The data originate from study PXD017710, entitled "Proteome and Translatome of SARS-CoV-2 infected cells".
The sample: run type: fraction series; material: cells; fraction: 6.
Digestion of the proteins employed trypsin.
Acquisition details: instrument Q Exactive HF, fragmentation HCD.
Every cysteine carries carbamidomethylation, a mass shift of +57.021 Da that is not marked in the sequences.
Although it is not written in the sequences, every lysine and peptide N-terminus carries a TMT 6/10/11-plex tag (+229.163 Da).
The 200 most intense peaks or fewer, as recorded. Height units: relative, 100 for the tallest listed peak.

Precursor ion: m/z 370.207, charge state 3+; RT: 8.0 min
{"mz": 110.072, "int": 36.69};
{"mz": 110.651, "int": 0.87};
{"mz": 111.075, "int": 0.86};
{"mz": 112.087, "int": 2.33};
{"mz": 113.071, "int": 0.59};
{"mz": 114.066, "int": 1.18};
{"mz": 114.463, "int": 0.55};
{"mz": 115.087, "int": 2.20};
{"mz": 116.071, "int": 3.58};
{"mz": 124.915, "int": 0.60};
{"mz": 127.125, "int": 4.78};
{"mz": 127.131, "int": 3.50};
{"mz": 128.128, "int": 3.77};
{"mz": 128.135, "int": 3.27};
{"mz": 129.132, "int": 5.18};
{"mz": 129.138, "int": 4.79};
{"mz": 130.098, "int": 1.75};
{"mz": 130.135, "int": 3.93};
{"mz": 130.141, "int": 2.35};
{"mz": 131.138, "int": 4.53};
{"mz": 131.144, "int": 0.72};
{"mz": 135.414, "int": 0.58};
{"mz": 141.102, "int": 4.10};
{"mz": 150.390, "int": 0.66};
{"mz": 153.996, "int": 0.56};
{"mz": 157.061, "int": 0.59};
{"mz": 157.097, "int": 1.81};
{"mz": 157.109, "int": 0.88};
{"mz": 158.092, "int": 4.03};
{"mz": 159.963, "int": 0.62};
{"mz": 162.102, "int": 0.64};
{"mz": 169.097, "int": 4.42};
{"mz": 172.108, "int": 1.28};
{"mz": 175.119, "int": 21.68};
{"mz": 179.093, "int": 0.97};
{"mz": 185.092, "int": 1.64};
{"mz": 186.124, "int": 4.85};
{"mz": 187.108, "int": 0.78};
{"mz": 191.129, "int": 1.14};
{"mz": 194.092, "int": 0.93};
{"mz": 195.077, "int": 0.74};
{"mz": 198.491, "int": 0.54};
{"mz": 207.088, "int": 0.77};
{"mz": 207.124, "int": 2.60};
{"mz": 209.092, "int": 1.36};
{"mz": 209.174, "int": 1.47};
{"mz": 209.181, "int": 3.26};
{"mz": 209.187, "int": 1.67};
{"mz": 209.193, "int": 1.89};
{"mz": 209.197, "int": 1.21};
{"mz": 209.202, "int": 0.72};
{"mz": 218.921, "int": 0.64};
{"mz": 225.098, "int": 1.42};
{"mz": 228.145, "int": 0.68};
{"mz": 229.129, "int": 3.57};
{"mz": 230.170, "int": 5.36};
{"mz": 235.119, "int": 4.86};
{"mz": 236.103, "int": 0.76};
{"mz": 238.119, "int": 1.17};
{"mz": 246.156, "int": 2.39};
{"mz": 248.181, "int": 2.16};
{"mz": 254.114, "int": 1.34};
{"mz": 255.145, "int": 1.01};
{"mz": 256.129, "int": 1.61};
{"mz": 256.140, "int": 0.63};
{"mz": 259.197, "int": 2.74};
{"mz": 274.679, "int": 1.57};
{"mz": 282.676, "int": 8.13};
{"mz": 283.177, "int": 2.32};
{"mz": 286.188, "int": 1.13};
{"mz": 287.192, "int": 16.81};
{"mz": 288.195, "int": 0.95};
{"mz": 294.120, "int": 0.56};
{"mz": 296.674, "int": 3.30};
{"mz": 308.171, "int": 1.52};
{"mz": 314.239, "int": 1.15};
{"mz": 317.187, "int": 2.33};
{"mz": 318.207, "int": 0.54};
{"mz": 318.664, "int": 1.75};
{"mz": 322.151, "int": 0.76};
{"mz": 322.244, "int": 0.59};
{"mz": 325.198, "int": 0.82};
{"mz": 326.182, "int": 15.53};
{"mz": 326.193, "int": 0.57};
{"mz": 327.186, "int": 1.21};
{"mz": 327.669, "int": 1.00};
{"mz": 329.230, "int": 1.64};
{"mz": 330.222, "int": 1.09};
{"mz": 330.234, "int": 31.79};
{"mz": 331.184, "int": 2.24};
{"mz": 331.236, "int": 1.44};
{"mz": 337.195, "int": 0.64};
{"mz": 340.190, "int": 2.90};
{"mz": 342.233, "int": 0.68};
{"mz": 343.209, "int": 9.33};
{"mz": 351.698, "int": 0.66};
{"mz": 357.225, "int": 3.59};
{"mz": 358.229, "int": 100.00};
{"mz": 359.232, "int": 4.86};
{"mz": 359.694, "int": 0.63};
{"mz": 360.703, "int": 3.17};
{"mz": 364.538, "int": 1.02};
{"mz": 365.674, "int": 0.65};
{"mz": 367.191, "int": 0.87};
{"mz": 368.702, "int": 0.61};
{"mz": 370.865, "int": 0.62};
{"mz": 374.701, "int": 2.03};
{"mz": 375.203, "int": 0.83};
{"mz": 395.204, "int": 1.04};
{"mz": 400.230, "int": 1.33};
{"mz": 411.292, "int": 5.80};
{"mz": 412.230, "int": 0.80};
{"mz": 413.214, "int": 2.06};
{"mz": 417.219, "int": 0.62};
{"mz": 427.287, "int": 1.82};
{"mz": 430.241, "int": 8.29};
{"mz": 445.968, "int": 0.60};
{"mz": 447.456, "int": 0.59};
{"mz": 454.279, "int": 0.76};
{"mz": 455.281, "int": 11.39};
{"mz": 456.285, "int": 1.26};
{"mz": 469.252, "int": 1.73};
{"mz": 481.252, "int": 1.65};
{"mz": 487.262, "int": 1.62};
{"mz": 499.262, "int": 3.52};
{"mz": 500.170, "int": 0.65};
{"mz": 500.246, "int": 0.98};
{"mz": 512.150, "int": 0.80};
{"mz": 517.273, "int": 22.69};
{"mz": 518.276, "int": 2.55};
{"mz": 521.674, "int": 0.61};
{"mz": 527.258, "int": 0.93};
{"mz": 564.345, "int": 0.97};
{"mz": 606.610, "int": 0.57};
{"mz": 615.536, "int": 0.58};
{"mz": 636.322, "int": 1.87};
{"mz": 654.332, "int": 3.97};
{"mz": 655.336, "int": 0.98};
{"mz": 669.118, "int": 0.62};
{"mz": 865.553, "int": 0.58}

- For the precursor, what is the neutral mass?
  1107.599 Da. Working: subtract the proton mass 1.00728 from the m/z, then multiply by 3.

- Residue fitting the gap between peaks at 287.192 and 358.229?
  Between the peaks lies a gap of 71.037, matching alanine (A), for which the residue mass is 71.037.

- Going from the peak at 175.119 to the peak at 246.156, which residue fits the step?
  Subtraction gives 71.037, which matches the residue mass of alanine (A) (71.037).

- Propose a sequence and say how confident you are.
  GAPHSSPAR
Match probability: 0.99

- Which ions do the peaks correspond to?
  y1 at 175.119; y2 at 246.156; y3 at 343.209; y3(2+) at 172.108; y4 at 430.241; y5 at 517.273; y6 at 654.332; y6(2+) at 327.669; b1 at 287.192; b2 at 358.229; b3 at 455.281; b4(2+) at 296.674; b5(2+) at 340.190; y1-H2O at 157.109; y1-NH3 at 158.092; y2-H2O at 228.145; y2-NH3 at 229.129; y3-H2O at 325.198; y3-NH3 at 326.182; y4-H2O at 412.230; y4-NH3 at 413.214; y5-H2O at 499.262; y5-NH3 at 500.246; y6-H2O at 636.322; y6-H2O(2+) at 318.664; y7-H2O(2+) at 367.191; b5-H2O(2+) at 331.184; b6-H2O(2+) at 374.701; a1 at 259.197; a2 at 330.234; a3 at 427.287; internal AP-CO at 141.102; internal SP-CO at 157.097; internal AP at 169.097; internal SP at 185.092; internal HS-H2O at 207.088; internal PH-CO at 207.124; internal HS at 225.098; internal PH at 235.119; internal SPA-H2O at 238.119; internal SPA at 256.129; internal PHS at 322.151; Imm-H at 110.072; Imm-R-NH3 at 112.087; whole tag at 230.170; reporter ion at 127.125; reporter ion at 127.131; reporter ion at 128.128; reporter ion at 128.135; reporter ion at 129.132; reporter ion at 129.138; reporter ion at 130.135; reporter ion at 130.141; reporter ion at 131.138; reporter ion at 131.144; Imm-H M+1 at 111.075; b1 M+1 at 288.195; y3-NH3 M+1 at 327.186; a2 M+1 at 331.236; b2 M+1 at 359.232; b6-H2O(2+) M+1 at 375.203; b3 M+1 at 456.285; y5 M+1 at 518.276; y6 M+1 at 655.336

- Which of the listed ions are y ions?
  y1, y2, y3, y4, y5 and y6.

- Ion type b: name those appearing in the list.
  b1, b2, b3, b4 and b5.

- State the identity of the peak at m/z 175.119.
  The signal at m/z 175.119 corresponds to y1, namely the last residue (R), charge 1+.

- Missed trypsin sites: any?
  Zero.